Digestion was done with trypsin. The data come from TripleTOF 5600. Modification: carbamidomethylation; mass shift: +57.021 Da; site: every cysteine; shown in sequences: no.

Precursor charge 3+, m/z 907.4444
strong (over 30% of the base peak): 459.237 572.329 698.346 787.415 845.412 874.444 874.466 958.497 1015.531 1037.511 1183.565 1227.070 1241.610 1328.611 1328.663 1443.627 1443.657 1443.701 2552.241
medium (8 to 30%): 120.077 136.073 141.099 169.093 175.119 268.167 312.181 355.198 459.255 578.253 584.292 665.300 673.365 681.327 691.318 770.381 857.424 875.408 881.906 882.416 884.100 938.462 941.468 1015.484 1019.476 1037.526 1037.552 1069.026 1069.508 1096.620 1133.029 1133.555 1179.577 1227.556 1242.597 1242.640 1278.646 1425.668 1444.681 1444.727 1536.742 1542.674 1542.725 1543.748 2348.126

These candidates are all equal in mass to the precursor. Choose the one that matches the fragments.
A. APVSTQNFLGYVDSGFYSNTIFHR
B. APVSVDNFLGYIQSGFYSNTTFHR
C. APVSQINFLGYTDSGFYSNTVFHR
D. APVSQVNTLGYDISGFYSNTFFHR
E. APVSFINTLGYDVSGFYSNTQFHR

APVSTQNFLGYVDSGFYSNTIFHR, listed as A. b and y ions matched in the spectrum: 27 for A, 10 for B, 8 for C, 8 for D and 9 for E.

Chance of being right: 0.98
Peak identities:
y8 1037.511
y10 1241.610
y12 1443.657
y20²⁺ 1183.565
y22 2552.241
y21²⁺ 1227.070
y7 874.444
y11 1328.663
b10 1015.531
b8 845.412
b7 698.346
y6 787.415
b9 958.497
y4 572.329
y5 673.365
y13 1542.725
imm. Y 136.073
y12-H2O 1425.668
b3 268.167
b4 355.198
y7-NH3 857.424
y2 312.181
y3 459.255
y18²⁺ 1069.026
b7-NH3 681.327
y16²⁺ 938.462
y15²⁺ 881.906
b6 584.292
y19²⁺ 1133.029
y1 175.119
b9-NH3 941.468
y20-H2O 2348.126
y6-NH3 770.381
b15 1536.742